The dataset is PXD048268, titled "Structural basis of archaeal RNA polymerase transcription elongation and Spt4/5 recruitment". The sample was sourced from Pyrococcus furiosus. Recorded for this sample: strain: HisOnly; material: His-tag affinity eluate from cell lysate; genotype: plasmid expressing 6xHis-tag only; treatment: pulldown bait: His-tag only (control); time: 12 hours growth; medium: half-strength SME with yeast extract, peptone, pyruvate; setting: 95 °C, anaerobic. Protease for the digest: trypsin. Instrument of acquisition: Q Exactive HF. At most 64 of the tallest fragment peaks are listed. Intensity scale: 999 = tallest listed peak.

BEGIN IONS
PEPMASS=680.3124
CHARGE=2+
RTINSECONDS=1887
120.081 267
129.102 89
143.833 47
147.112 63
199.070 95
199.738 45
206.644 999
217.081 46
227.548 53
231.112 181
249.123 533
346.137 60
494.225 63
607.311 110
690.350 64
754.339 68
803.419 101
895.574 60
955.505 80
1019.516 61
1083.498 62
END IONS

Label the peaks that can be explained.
{"y1 +K": 147.112, "y4 +M(ox)EA": 494.225, "y5 +L": 607.311, "y6 +M(ox)": 754.339, "y9 +SEL": 1083.498, "y1-H2O": 129.102, "y6-CH4SO": 690.350, "b3-H2O": 346.137, "a2": 249.123, "imm. F": 120.081}

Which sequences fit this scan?
EFSELM(ox)LM(ox)EAK (confidence 99%)

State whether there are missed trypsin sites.
Zero missed sites.

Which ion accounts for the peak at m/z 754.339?
m/z 754.339 = y6; the last 6 residues (MLMEAK), charge 1+.

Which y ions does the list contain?
y1, y4, y5, y6 and y9.

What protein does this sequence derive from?
Aminotransferase (PFDSM3638_06250, A0A5C0XNT8), residues 334 to 344.